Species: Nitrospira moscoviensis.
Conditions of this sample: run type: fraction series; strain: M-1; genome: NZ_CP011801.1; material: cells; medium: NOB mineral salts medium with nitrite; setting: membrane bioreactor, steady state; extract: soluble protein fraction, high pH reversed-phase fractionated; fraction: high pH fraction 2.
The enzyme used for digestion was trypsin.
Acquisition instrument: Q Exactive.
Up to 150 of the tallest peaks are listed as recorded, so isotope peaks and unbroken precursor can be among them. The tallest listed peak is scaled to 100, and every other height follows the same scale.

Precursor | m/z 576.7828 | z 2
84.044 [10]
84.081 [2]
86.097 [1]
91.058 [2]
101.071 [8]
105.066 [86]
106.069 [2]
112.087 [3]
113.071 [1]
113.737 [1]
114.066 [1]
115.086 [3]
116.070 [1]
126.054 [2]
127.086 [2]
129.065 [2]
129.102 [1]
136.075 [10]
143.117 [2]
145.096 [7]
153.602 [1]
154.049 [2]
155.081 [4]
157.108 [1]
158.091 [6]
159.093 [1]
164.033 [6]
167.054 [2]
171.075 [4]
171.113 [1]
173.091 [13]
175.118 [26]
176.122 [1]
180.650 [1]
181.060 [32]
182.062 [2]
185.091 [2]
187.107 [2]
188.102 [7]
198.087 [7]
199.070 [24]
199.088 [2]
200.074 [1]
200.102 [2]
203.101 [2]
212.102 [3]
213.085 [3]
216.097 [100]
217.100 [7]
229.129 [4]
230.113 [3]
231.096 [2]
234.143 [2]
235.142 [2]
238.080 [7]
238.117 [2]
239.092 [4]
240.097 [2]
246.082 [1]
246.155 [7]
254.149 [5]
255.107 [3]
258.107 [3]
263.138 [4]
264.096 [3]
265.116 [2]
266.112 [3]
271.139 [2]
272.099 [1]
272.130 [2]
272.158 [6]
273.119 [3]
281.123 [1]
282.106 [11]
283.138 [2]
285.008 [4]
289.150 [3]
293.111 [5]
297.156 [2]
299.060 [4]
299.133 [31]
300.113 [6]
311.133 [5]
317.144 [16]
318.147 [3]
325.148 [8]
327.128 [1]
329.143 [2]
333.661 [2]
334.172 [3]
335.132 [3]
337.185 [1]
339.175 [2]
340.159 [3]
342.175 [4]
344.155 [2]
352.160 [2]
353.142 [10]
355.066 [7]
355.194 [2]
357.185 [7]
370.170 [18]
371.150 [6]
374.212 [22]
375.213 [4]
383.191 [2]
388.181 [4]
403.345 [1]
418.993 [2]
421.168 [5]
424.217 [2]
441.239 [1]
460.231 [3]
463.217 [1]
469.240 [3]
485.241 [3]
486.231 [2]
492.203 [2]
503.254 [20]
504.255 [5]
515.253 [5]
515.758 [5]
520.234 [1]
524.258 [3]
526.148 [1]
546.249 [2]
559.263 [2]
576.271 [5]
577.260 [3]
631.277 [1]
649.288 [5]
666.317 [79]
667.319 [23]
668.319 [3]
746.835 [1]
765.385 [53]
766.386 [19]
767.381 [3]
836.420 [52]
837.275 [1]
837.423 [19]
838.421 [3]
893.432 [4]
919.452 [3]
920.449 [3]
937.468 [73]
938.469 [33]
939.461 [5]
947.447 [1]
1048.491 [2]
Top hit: SQTAVYEQAR - 0.99
Theoretical neutral mass: 1151.5571 Da
Precursor mass error: -5.2 ppm
Intensity explained: 72%
Bond coverage: 8 of 9
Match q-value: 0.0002
Organism: Nitrospira moscoviensis
Order not fixed by the main ion series: S1-Q2
Peak assignments: 175.118 -> y1, 246.155 -> y2, 374.212 -> y3, 503.254 -> y4, 666.317 -> y5, 333.661 -> y5(2+), 765.385 -> y6, 836.420 -> y7, 937.468 -> y8, 469.240 -> y8(2+), 216.097 -> b2, 317.144 -> b3, 388.181 -> b4, 157.108 -> y1-H2O, 158.091 -> y1-NH3, 229.129 -> y2-NH3, 357.185 -> y3-NH3, 485.241 -> y4-H2O, 486.231 -> y4-NH3, 649.288 -> y5-NH3, 325.148 -> y5-NH3(2+), 919.452 -> y8-H2O, 920.449 -> y8-NH3, 460.231 -> y8-H2O(2+), 1048.491 -> y9-NH3, 524.258 -> y9-H2O(2+), 198.087 -> b2-H2O, 199.070 -> b2-NH3, 299.133 -> b3-H2O, 370.170 -> b4-H2O, 371.150 -> b4-NH3, 188.102 -> a2, 289.150 -> a3, 143.117 -> AV-CO internal, 145.096 -> TA-CO internal, 155.081 -> TA-H2O internal, 171.113 -> AV internal, 173.091 -> TA internal, 200.102 -> QA internal, 212.102 -> QT-H2O internal, 230.113 -> QT internal, 235.142 -> VY-CO internal, 240.097 -> EQ-H2O internal, 254.149 -> TAV-H2O internal, 258.107 -> EQ internal, 263.138 -> VY internal, 265.116 -> YE-CO internal, 272.158 -> TAV internal, 293.111 -> YE internal, 311.133 -> EQA-H2O internal, 329.143 -> EQA internal, 334.172 -> AVY internal, 421.168 -> YEQ internal, 463.217 -> AVYE internal, 492.203 -> YEQA internal, 520.234 -> VYEQ internal, 84.044 -> immonium E-H2O, 101.071 -> immonium Q, 112.087 -> immonium R-NH3, 136.075 -> immonium Y, 159.093 -> y1-NH3+i, 176.122 -> y1+i, 200.074 -> b2-NH3+i, 217.100 -> b2+i, 318.147 -> b3+i, 375.213 -> y3+i, 504.255 -> y4+i, 667.319 -> y5+i, 668.319 -> y5+2i, 766.386 -> y6+i, 837.423 -> y7+i, 838.421 -> y7+2i, 938.469 -> y8+i